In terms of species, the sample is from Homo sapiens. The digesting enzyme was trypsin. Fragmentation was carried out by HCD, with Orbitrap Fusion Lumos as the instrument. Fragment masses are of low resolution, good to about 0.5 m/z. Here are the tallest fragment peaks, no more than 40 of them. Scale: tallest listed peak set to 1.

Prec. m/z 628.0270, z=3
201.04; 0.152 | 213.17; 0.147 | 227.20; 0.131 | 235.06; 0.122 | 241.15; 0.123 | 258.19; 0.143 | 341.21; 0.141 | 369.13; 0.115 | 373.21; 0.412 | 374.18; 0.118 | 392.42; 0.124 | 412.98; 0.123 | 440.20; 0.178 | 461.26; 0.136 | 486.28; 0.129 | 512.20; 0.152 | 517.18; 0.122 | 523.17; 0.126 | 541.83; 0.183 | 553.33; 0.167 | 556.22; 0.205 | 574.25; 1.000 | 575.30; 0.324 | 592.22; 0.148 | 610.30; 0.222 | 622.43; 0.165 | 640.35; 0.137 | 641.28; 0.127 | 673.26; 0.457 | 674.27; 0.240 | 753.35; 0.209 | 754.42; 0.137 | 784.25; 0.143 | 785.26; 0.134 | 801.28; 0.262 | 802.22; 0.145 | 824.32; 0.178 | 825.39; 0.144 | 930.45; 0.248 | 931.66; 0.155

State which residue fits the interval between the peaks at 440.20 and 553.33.
A residue mass of 113.08, that of leucine or isoleucine (L/I), matches the observed gap of 113.13.

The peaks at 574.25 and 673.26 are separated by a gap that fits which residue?
The interval measures 99.01 and matches valine (V), residue mass 99.07.

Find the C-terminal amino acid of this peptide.
Lysine (K)

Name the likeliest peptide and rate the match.
VLKVLSLAQEQVGGSPEK
ID confidence: almost certain

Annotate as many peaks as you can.
373.21 = y3; 517.18 = y5; 574.25 = y6; 673.26 = y7; 801.28 = y8; 930.45 = y9; 213.17 = b2; 341.21 = b3; 440.20 = b4; 553.33 = b5; 640.35 = b6; 753.35 = b7; 824.32 = b8; 412.98 = b8++; 784.25 = y8-NH3; 556.22 = y6-H2O or y11-H2O++; 374.18 = y3 M+1; 575.30 = y6 M+1; 674.27 = y7 M+1; 802.22 = y8 M+1

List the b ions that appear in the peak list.
b2, b3, b4, b5, b6, b7 and b8.

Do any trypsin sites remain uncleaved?
Yes, 1; the enzyme did not cut after K3.